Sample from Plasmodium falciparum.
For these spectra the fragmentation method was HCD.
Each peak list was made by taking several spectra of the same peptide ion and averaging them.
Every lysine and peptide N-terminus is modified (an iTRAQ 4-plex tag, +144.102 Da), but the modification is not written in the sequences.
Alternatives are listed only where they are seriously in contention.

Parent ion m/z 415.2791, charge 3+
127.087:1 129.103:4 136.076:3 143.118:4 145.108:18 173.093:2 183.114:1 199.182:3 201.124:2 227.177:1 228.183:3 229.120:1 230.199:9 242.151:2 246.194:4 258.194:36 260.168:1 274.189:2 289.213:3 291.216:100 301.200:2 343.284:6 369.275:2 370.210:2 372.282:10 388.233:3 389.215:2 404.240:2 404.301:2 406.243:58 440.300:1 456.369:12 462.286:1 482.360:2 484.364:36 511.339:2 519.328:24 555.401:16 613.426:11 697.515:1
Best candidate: LILAGLLDK - 0.99
Modified residues: only the fixed ones; Molecular formula: C53[13C]6H106N12[15N]2O14; Explained intensity: 84%; Bonds covered: 6 of 8; Stretches of unproven order: G5-L6
Ions assigned: 145.108 [tag ion], 199.182 [IL-CO internal], 201.124 [LD-CO internal], 227.177 [IL internal], 229.120 [LD internal], 230.199 [a1+], 242.151 [LAG internal], 258.194 [b1+], 260.168 [y3++], 274.189 [y1-NH3+], 291.216 [y1+], 343.284 [a2+], 388.233 [y2-H2O+], 389.215 [y2-NH3+], 406.243 [y2+], 456.369 [a3+], 484.364 [b3+], 519.328 [y3+], 555.401 [b4+]